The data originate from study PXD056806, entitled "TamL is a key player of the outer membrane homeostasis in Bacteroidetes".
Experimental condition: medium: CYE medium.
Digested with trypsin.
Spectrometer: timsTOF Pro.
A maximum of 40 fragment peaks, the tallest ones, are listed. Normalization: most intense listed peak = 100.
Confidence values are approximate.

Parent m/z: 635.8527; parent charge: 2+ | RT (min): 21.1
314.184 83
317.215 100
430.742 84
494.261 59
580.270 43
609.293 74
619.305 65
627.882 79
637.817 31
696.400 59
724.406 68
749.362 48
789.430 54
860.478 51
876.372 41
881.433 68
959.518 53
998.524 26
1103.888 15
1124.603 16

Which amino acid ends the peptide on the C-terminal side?
Lysine [K].

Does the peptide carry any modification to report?
No, none to report.

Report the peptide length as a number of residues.
Residue count: 12.

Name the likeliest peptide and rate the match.
KANPALETEGLK (confidence 0.99)

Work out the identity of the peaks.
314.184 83 b3
317.215 100 ?
430.742 84 y8++
494.261 59 ?
580.270 43 ?
609.293 74 ?
619.305 65 ?
627.882 79 ?
637.817 31 ?
696.400 59 ?
724.406 68 b7
749.362 48 ?
789.430 54 ?
860.478 51 y8
876.372 41 ?
881.433 68 ?
959.518 53 ?
998.524 26 ?
1103.888 15 ?
1124.603 16 b11

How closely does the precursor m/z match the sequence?
The theoretical value, m/z 635.8537, yields a relative error of -1.6 ppm.

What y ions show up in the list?
y8.

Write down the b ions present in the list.
b3, b7 and b11.

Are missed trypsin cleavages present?
1 (after K1).